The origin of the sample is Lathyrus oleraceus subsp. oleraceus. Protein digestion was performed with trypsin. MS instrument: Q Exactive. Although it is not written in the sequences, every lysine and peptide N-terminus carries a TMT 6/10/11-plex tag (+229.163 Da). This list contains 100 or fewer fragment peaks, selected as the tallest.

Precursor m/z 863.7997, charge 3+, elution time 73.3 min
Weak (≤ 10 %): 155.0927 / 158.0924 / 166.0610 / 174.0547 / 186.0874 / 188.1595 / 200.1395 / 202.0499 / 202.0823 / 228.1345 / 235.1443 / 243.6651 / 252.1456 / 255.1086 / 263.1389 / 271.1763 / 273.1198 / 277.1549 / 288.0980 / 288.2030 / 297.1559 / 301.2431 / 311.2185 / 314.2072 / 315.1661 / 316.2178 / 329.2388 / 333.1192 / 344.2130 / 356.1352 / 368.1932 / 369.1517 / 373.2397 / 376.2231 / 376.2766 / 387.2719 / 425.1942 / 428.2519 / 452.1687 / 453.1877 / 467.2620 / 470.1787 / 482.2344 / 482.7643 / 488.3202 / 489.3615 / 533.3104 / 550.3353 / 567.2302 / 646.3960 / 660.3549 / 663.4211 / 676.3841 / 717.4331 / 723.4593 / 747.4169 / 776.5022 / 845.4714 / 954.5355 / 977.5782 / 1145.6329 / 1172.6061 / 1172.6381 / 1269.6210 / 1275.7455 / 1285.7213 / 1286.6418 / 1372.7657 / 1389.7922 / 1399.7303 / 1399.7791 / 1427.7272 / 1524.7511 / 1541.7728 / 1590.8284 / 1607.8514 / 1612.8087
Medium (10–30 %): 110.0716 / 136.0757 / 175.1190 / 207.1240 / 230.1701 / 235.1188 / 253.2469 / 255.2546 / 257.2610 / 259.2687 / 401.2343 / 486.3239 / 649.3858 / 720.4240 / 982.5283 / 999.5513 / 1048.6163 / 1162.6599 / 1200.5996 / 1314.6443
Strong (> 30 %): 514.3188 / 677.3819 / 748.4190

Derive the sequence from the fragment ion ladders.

For precursor m/z 863.7997 and charge 3+: neutral mass 2588.377 Da.

Start at 19.018 (water plus a proton) and follow the y series from the C-terminus:
y1 175.1190: +156.1012 = R
y2 288.2030: +113.0840 = L/I
y3 387.2719: +99.0689 = V
y4 550.3353: +163.0634 = Y
y5 663.4211: +113.0858 = L/I
y6 776.5022: +113.0811 = L/I
y8 977.5782: +201.0760 = maybe N + S; order not shown
y9 1048.6163: +71.0381 = A
y10 1162.6599: +114.0436 = N
y11 1275.7455: +113.0856 = L/I
y12 1389.7922: +114.0467 = N
y(n) 1607.8514: +218.0592 = maybe A + M(+15.99), or M + S; order not shown
From the last y ion to the whole peptide (MH+): 981.53 = residues not identified by this step

Series: b; read from: N-terminus; start: a proton (1.007):
b1 344.2130: +343.2057 = N with the terminal +229.16
b2 401.2343: +57.0213 = G
b3 514.3188: +113.0845 = L/I
b4 677.3819: +163.0631 = Y
b5 748.4190: +71.0371 = A
b6 845.4714: +97.0524 = P
b7 982.5283: +137.0569 = H
b(n) 1200.5996: +218.0713 = maybe A + M(+15.99), or M + S; order not shown
b(n) 1314.6443: +114.0447 = N
b(n) 1427.7272: +113.0829 = L/I
b(n) 1541.7728: +114.0456 = N
b(n) 1612.8087: +71.0359 = A

That gives NGLYAPH[218.0713]NLNA[201.0760]LLYVLR; these steps do not settle the rest. L = Leu or Ile.

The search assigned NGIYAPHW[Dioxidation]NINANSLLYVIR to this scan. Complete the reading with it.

Gap 218.0713 -> W[Dioxidation] (218.069)
Gap 201.0760 -> NS (201.075)
Total: 2588.370 Da calculated, 2588.377 Da from the precursor.

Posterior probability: 90%
Peak annotations: imm(H) 110.0716; imm(Y) 136.0757; y(1)-NH3 158.0924; y(1) 175.1190; int. NA 186.0874; int. NI-CO 200.1395; int. NS 202.0823; int. PH-CO 207.1240; int. NI 228.1345; cleaved tag 230.1701; int. PH 235.1188; int. YV-CO 235.1443; int. ANS-H2O 255.1086; int. YV 263.1389; y(2)-NH3 271.1763; int. ANS 273.1198; int. IY 277.1549; y(2) 288.2030; int. NSL-H2O 297.1559; int. SLL 314.2072; int. NSL 315.1661; a(1) 316.2178; int. W[Dioxidation]N 333.1192; b(1) 344.2130; int. HW[Dioxidation] 356.1352; a(2) 373.2397; int. LYV 376.2231; y(3) 387.2719; b(2) 401.2343; int. NSLL 428.2519; int. PHW[Dioxidation] 453.1877; int. HW[Dioxidation]N 470.1787; b(7)-H2O^2 482.7643; a(3) 486.3239; b(3) 514.3188; y(4)-NH3 533.3104; y(4) 550.3353; int. PHW[Dioxidation]N 567.2302; y(5)-NH3 646.3960; a(4) 649.3858; b(4)-NH3 660.3549; y(5) 663.4211; b(4) 677.3819; a(5) 720.4240; b(5) 748.4190; y(6) 776.5022; b(6) 845.4714; a(7) 954.5355; y(8) 977.5782; b(7) 982.5283; y(9) 1048.6163; y(10)-NH3 1145.6329; y(10) 1162.6599; a(8) 1172.6061; b(8) 1200.5996; y(11) 1275.7455; a(9) 1286.6418; b(9) 1314.6443; y(12)-NH3 1372.7657; y(12) 1389.7922; a(10) 1399.7303; b(10) 1427.7272; b(11)-NH3 1524.7511; b(11) 1541.7728; y(13)-NH3 1590.8284; y(13) 1607.8514; b(12) 1612.8087